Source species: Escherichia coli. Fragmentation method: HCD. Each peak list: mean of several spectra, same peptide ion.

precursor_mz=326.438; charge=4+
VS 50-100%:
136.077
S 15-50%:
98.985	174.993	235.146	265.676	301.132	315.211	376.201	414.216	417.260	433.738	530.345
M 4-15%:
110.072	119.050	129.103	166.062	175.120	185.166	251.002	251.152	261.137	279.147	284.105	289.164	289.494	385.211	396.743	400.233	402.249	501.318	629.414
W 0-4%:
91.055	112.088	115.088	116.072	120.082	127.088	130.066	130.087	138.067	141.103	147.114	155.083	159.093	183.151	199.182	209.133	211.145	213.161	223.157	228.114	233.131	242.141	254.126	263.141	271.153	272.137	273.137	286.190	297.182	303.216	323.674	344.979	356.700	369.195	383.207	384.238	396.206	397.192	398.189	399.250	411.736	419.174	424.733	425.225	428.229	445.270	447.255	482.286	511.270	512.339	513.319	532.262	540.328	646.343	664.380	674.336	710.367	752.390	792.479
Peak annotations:
y1 +K: 147.114
y2 +R: 303.216
y3 +N: 417.260
y3++: 209.133
y4 +L: 530.345
y4++: 265.676
y5 +V: 629.414
y5++: 315.211
y6 +Y: 792.479
y6++: 396.743
y7++ +P: 445.270
y7+++: 297.182
b2 +YH: 301.132
b3 +L: 414.216
b4 +P: 511.270
b5 +Y: 674.336
y1-H2O: 129.103
y1-NH3: 130.087
y2-NH3: 286.190
y3-H2O: 399.250
y3-NH3: 400.233
y4-H2O: 512.339
y4-NH3: 513.319
b3-H2O: 396.206
a2: 273.137
a5: 646.343
internal LP-CO: 183.151
internal VL-CO: 185.166
internal LP: 211.145
internal VL: 213.161
internal HL-CO: 223.157
internal YV-CO: 235.146
internal HL: 251.152
internal YV: 263.141
internal NR: 271.153
internal LNR: 384.238
imm H: 110.072
imm R-NH3: 112.088
imm Y: 136.077
Suggested sequence: YHLPYVLNRK
ID confidence: 99%
Elemental formula: C62H95N17O14; Calculated mass: 1301.7244 Da; Explained intensity: 58%; From protein: Uncharacterized oxidoreductase YhhX (yhhX, P46853); Order not shown by the fragments: Y1-H2